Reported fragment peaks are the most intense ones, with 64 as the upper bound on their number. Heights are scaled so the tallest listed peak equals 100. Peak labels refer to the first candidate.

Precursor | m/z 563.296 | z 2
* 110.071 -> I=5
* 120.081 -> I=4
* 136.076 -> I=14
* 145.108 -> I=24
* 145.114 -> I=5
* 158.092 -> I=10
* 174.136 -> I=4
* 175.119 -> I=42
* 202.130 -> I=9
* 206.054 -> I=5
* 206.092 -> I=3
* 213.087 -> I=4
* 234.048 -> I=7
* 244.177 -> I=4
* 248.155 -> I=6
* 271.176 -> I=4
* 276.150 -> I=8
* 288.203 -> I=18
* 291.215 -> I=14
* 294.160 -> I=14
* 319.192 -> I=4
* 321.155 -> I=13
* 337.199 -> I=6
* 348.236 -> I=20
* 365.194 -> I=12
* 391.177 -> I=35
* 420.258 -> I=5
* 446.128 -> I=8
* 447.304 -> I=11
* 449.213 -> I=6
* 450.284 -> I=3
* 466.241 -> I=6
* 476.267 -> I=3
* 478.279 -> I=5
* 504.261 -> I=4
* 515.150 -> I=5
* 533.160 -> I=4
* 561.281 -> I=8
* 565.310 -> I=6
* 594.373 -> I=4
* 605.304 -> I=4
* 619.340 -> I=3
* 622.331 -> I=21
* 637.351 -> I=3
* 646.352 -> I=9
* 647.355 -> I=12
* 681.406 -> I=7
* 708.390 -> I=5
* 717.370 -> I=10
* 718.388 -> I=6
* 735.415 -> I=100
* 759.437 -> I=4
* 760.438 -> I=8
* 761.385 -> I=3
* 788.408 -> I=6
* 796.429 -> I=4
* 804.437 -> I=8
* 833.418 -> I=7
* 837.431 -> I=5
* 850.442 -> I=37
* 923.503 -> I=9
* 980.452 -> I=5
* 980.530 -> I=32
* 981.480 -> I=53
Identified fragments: 136.076 -> immonium Y | 145.108 -> whole tag | 158.092 -> y(1)-NH3 | 175.119 -> y(1) | 248.155 -> a(1) | 276.150 -> b(1) | 321.155 -> y(2)-NH3 | 391.177 -> b(2) | 449.213 -> y(4)-NH3 | 466.241 -> y(4) | 476.267 -> a(3) | 504.261 -> b(3) | 561.281 -> b(4) | 565.310 -> y(5) | 605.304 -> y(6)-NH3 | 622.331 -> y(6) | 717.370 -> b(6) | 718.388 -> y(7)-NH3 | 735.415 -> y(7) | 788.408 -> b(7) | 833.418 -> y(8)-NH3 | 850.442 -> y(8)
Sequence: (itraq4)-MN(deam)LGVGAYR, 0.99
Calculated mass: 1124.5770 Da
Matched intensity: 52%
Protein match: Aspartate aminotransferase, mitochondrial (Got2, P05202)
Protein positions: 60-68
Order not shown by the fragments: none

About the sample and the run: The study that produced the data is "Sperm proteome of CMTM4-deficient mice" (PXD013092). Sample source (organism): Mus musculus. Sample details: material: sperm; itraq mix: Cmtm4 knockout and wild type. Enzyme used for proteolysis: trypsin. The data come from Q Exactive.